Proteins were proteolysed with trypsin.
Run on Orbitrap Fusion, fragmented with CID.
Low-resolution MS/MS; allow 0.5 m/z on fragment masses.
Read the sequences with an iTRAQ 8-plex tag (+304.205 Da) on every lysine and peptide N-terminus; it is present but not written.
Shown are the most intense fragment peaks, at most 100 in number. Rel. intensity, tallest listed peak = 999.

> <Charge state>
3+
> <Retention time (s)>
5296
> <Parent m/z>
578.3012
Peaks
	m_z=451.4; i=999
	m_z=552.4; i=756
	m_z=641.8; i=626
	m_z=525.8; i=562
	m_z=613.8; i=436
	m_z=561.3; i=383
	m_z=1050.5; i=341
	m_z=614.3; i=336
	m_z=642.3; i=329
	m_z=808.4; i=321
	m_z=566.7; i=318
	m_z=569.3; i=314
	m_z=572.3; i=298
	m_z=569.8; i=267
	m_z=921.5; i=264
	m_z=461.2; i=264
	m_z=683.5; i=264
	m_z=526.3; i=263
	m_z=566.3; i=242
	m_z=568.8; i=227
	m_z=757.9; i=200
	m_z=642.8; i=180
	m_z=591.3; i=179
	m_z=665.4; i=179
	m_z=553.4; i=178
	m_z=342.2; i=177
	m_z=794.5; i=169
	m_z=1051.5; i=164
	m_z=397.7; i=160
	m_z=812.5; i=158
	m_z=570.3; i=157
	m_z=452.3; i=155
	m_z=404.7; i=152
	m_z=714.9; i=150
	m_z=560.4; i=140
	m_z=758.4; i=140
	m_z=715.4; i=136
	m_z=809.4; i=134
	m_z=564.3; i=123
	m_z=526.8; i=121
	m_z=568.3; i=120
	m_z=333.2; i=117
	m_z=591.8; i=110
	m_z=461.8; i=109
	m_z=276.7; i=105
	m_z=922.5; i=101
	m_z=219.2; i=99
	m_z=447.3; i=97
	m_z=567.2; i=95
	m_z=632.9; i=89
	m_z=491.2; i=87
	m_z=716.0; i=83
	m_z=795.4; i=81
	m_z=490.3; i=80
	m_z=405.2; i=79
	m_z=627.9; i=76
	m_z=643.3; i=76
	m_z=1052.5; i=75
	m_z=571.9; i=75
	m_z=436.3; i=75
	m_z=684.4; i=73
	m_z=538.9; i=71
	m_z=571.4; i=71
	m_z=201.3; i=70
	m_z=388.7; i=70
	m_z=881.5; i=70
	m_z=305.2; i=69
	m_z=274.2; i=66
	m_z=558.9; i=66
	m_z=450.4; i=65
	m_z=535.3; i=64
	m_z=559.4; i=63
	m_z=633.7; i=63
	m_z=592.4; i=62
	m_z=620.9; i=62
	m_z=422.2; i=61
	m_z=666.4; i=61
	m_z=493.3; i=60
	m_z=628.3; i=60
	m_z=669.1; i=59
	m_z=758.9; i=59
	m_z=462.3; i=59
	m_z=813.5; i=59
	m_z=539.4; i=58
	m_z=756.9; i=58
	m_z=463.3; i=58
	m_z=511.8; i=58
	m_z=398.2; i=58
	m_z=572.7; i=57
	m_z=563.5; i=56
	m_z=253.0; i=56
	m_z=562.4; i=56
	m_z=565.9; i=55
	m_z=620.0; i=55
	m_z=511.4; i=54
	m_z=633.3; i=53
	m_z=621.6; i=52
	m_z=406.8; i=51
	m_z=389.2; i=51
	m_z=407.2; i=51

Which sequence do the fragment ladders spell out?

The neutral mass is 1731.882 Da for the 3+ precursor at m/z 578.3012.

y ions, from the C-terminus, starting at water plus a proton (19.018):
y1 451.4: +432.4 = K(+304.21)
y2 552.4: +101.0 = T
y3 683.5: +131.1 = M
y4 812.5: +129.0 = E
From the last y ion to the whole peptide (MH+): 920.4 = a stretch of undetermined residues

With a proton (1.007) as the starting point, the b ladder from the N-terminus reads:
b1 436.3: +435.3 = M with the terminal +304.21
b2 564.3: +128.0 = Q
b4 808.4: +244.1 = perhaps D + E, or F + P, or L/I + M, or M(+15.99) + P (order unknown)
b5 921.5: +113.1 = L/I
b6 1050.5: +129.0 = E
Step from the final b ion to the whole peptide (MH+ - H2O): 664.4 = a stretch of undetermined residues

Putting the steps together: MQ{244.1}LEMTK. This is not a full sequence. L = Leu or Ile.

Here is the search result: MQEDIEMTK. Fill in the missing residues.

244.1 = ED (calculated 244.070)
Calculated mass 1731.900 Da; observed 1731.882 Da.

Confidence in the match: 0.99
Matched peaks:
451.4 → y1
552.4 → y2
641.8 → b8++
525.8 → b6++
1050.5 → b6
808.4 → b4
572.3 → precursor-H2O+++
921.5 → b5
461.2 → b5++
683.5 → y3
591.3 → b7++
665.4 → a3 or y3-H2O
553.4 → y2 M+1
794.5 → y4-H2O
1051.5 → b6 M+1
812.5 → y4
452.3 → y1 M+1
404.7 → b4++
809.4 → b4 M+1
564.3 → b2
276.7 → y2++
922.5 → b5 M+1
632.9 → b8-H2O++
795.4 → y4-H2O M+1
436.3 → b1
684.4 → y3 M+1
813.5 → y4 M+1
406.8 → y4++